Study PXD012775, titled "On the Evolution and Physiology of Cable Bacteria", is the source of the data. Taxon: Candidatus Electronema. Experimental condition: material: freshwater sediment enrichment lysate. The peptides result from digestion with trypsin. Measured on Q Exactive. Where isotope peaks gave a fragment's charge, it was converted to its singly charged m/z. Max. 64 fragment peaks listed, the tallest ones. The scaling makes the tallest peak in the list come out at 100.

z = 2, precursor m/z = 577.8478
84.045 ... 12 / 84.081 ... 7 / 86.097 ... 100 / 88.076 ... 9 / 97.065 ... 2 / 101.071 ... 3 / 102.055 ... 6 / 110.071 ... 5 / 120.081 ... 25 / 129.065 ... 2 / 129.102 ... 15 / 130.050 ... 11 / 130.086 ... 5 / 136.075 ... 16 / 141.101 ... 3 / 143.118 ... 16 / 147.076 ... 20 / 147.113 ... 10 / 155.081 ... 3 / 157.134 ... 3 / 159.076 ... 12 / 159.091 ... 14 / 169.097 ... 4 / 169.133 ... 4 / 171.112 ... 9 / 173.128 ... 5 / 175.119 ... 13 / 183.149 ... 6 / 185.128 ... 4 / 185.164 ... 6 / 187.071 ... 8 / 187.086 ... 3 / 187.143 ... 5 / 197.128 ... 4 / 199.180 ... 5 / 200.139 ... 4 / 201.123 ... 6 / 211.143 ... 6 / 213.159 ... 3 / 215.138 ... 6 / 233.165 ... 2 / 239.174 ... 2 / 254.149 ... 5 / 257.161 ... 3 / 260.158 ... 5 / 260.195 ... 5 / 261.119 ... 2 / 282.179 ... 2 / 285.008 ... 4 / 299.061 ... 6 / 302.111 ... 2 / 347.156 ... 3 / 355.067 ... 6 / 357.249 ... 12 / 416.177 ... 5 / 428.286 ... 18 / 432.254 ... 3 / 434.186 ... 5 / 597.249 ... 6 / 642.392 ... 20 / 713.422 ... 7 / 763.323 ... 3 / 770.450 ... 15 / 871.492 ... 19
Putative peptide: GLLTGAPITGVR, 99%
Theoretical neutral mass: 1153.6819 Da | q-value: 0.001 | Measured neutral mass: 1153.681 Da
Annotated peaks:
L/I immonium: 86.097
a(2): 143.118
b(2): 171.112
y(1): 175.119
y(2)-NH3: 257.161
API internal: 282.179
y(4): 432.254
y(6): 642.392
y(7): 713.422
y(8): 770.450
y(9): 871.492